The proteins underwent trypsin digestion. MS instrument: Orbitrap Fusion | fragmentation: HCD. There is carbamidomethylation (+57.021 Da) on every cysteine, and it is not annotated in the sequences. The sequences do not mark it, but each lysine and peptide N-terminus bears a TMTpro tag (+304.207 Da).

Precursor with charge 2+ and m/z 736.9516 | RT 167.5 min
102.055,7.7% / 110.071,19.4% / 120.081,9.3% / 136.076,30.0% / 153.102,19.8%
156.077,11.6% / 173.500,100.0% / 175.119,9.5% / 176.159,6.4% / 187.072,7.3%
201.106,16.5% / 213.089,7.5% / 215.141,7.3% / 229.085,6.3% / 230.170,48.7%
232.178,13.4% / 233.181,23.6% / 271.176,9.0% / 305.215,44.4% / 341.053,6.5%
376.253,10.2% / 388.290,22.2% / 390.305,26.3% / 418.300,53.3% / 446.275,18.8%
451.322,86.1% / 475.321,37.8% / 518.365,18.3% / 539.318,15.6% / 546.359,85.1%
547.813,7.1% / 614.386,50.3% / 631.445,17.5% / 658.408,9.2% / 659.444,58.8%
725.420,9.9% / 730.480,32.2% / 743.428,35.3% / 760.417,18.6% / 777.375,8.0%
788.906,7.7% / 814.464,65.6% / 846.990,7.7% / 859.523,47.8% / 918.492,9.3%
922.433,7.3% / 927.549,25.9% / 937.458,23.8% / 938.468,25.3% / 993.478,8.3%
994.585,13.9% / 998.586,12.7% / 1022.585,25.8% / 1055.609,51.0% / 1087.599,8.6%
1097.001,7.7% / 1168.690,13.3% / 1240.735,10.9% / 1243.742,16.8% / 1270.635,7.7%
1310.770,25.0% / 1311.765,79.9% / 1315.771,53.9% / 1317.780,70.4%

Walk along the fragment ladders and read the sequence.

The 2+ precursor ion, m/z 736.9516, has neutral mass 1471.889 Da.

y ladder, read from the C-terminal end, beginning with water plus a proton (19.018):
y1 451.322: +432.304 = K(+304.21)
y2 614.386: +163.064 = Y
y3 743.428: +129.042 = E
y4 814.464: +71.036 = A
y5 927.549: +113.085 = L/I
y6 998.586: +71.037 = A
y7 1055.609: +57.023 = G
Intact peptide (MH+) less the final y ion: 417.29 = L/I with the terminal +304.21

Beginning at a proton (1.007), read the b ions from the N-terminus:
b1 418.300: +417.293 = L/I with the terminal +304.21
b2 475.321: +57.021 = G
b3 546.359: +71.038 = A
b4 659.444: +113.085 = L/I
b5 730.480: +71.036 = A
b6 859.523: +129.043 = E
b7 1022.585: +163.062 = Y
Step from the last b ion to MH+ less water: 432.30 = K(+304.21)

The sequence assigned to this spectrum is LGAIAEYK, and its computed mass is 1471.890 Da. The masses do not tell L from I, so that choice is not read from the ladders.

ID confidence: almost certain
Fragment ions:
| m/z | ion |
|---|---|
| 451.322 | y1 |
| 614.386 | y2 |
| 743.428 | y3 |
| 814.464 | y4 |
| 927.549 | y5 |
| 998.586 | y6 |
| 1055.609 | y7 |
| 418.300 | b1 |
| 475.321 | b2 |
| 546.359 | b3 |
| 659.444 | b4 |
| 730.480 | b5 |
| 859.523 | b6 |
| 1022.585 | b7 |
| 725.420 | y3-H2O |
| 390.305 | a1 |
| 518.365 | a3 |
| 631.445 | a4 |
| 102.055 | imm. E |
| 136.076 | imm. Y |
| 305.215 | intact tag |